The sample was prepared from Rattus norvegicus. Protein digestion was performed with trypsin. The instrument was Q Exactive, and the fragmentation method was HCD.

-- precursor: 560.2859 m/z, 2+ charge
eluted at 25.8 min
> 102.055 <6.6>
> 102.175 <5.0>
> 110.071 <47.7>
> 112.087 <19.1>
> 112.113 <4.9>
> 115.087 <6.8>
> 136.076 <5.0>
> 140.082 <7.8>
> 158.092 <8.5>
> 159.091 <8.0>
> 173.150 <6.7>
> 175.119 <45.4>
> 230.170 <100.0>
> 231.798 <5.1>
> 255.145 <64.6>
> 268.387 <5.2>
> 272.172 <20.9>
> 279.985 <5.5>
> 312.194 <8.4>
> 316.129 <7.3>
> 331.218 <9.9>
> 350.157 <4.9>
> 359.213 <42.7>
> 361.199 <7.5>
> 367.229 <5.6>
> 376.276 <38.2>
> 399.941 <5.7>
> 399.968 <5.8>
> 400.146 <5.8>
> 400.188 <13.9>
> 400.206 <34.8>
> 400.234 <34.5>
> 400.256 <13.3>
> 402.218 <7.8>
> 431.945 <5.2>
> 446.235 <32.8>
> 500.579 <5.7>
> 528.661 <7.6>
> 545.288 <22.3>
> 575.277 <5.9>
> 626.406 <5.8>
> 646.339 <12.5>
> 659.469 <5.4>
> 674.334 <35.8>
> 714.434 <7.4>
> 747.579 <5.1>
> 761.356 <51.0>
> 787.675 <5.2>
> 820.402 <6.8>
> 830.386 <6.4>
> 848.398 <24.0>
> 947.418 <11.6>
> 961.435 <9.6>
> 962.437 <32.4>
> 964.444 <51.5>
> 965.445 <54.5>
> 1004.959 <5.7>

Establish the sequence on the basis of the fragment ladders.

Neutral mass 1118.557 Da (precursor m/z 560.2859, 2+).

y fragments, read from the C-terminus, starting with one water and one proton (19.018):
y1 175.119: +156.101 = R
y2 272.172: +97.053 = P
y4 446.235: +174.063 = a mass that would fit S + S
y5 575.277: +129.042 = E
End of the y ladder to MH+: 544.29 = a gap, perhaps E + W, after taking off the terminal +229.16

b series | from N-terminus | start H+ (1.007):
b1 359.213: +358.206 = E with the terminal +229.16
b2 545.288: +186.075 = W
b3 674.334: +129.046 = E
b5 848.398: +174.064 = a mass that would fit S + S
MH+ - H2O - last b ion: 253.16 = a gap, perhaps P + R

Result: [+229.1629]-EWE[174.064]PR, incomplete where a mass is shown.

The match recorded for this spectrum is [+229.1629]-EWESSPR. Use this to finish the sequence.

174.064: SS, 174.064 by calculation
Total: 1118.556 Da calculated, 1118.557 Da from the precursor.

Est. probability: 99%
Ion assignments:
mz,ion
102.055,immonium E
112.087,immonium R-17
158.092,y1-17
159.091,immonium W
175.119,y1
230.170,intact tag
255.145,y2-17
272.172,y2
331.218,a1
359.213,b1
446.235,y4
545.288,b2
575.277,y5
646.339,a3
674.334,b3
820.402,a5
830.386,b5-18
848.398,b5